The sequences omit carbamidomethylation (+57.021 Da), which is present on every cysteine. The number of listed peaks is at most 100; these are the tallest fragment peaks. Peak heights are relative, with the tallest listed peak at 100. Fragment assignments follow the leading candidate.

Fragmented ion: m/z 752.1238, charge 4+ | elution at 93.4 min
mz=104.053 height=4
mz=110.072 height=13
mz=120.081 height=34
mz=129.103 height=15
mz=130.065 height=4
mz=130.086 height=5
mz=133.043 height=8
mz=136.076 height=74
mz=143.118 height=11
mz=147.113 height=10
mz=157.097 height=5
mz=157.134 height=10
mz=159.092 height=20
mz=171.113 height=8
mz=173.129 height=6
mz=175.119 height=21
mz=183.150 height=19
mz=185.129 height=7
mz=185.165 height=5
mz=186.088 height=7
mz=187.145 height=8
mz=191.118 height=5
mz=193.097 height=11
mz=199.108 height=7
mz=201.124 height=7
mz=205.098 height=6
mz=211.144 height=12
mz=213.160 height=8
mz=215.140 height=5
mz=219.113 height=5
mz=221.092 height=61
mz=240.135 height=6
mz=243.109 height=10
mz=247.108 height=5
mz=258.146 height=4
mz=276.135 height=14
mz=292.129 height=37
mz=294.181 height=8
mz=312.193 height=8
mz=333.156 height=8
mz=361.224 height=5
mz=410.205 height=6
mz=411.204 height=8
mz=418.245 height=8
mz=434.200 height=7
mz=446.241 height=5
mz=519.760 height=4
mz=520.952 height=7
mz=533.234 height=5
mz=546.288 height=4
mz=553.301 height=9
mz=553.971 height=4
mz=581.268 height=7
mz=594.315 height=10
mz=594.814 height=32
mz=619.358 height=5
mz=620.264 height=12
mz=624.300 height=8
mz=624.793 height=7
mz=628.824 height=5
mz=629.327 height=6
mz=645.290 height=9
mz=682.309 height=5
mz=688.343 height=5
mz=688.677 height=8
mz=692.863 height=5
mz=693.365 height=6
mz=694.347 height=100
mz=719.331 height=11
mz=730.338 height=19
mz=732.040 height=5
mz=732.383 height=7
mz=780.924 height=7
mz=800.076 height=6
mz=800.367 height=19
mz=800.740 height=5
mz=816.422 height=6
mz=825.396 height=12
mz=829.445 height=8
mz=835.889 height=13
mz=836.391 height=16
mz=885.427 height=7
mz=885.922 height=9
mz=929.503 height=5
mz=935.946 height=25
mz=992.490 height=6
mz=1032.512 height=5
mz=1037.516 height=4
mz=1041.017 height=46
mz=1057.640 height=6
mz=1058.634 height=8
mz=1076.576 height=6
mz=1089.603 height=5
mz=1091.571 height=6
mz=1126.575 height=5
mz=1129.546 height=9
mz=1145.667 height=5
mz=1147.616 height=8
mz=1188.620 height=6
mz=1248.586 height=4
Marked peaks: 104.053 -> immonium M | 110.072 -> immonium H | 120.081 -> immonium F | 133.043 -> a(1) | 136.076 -> immonium Y | 175.119 -> y(1) | 276.135 -> internal GAF | 292.129 -> internal YGA | 294.181 -> internal PIT-18 | 312.193 -> internal PIT | 333.156 -> internal GAFG | 434.200 -> y(4) | 581.268 -> y(5) | 619.358 -> internal PITVAH | 624.300 -> y(17)^3+ | 624.793 -> y(11)^2+ | 682.309 -> y(12)^2+ | 694.347 -> y(6) | 732.040 -> y(20)^3+ | 800.076 -> y(22)^3+ | 800.367 -> y(14)^2+ | 825.396 -> y(7) | 835.889 -> y(15)^2+ | 836.391 -> y(15)^2+ isotope | 885.427 -> y(16)^2+ | 885.922 -> y(16)^2+ isotope | 935.946 -> y(17)^2+ | 992.490 -> y(18)^2+ | 1032.512 -> y(19)-17^2+ | 1041.017 -> y(19)^2+ | 1248.586 -> y(11)
Peptide call: CRYGAFGLPITVAHVDGQTHMLFGSDR
Conf.: 0.90
Modified residues: only the fixed ones | Molecular formula: C132H201N39O38S2 | Share of listed intensity explained: 48% | Source protein: Glutathione S-transferase kappa 1 (GSTK1, Q9Y2Q3) | Species: Homo sapiens | Order taken from the database: C1-A5, F6-G7, H14-V15, G17-H20, G24-D26

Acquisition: The analysed material came from Homo sapiens. Sample details: material: bladder tissue; method: LC-MS/MS, Q Exactive HF. MS/MS fragmentation: HCD.